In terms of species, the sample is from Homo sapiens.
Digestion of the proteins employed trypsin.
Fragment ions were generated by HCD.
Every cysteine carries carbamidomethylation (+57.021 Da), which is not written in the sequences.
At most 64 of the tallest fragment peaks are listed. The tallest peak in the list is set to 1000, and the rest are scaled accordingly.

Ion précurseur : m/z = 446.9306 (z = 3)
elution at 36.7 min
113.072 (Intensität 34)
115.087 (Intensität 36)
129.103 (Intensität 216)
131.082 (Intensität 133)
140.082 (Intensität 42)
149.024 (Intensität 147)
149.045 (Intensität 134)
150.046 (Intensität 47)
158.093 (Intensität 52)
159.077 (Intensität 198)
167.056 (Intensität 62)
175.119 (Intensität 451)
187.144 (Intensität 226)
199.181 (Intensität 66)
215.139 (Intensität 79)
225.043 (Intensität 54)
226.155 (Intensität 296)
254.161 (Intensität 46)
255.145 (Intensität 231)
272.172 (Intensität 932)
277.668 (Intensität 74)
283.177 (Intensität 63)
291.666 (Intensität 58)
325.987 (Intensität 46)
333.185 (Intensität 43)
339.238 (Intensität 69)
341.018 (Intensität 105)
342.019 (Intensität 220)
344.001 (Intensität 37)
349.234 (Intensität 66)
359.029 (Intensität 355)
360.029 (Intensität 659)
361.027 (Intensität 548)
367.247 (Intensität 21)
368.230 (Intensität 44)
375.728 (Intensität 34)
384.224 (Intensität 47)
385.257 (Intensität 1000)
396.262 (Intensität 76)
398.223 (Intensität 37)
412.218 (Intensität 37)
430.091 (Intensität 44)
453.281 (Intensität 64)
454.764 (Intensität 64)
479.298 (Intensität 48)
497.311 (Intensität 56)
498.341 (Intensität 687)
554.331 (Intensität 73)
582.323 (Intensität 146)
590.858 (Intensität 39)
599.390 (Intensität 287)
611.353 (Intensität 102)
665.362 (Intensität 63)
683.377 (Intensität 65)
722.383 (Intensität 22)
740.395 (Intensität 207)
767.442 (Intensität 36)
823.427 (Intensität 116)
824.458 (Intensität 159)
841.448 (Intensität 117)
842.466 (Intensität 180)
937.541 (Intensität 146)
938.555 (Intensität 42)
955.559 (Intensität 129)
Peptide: TGPKIGGETLLPR (confident, 99%)
Elemental formula: C59H103N17O18; Monoisotopic mass: 1337.7667 Da; Intensity explained: 65%; Species: Homo sapiens; Measured neutral mass: 1337.770 Da; Order not fixed by the main ion series: T1-G2, P3-K4
Ions assigned: y1 (175.119); y2 (272.172); y3 (385.257); y4 (498.341); y5 (599.390); y9 (955.559); y11++ (590.858); b2 (159.077); b4 (384.224); b5 (497.311); b6 (554.331); b6++ (277.668); b7 (611.353); b8 (740.395); b9 (841.448); y1-NH3 (158.093); y2-H2O (254.161); y2-NH3 (255.145); y3-H2O (367.247); y3-NH3 (368.230); y7-H2O (767.442); y8-H2O (824.458); y9-H2O (937.541); b5-H2O (479.298); b8-H2O (722.383); b9-H2O (823.427); b9-H2O++ (412.218); a2 (131.082); int TL-CO (187.144); int TL (215.139); int PK (226.155); int GPK (283.177); int PKI (339.238); int GPKI (396.262); int PKIGG (453.281); int PKIGGE (582.323)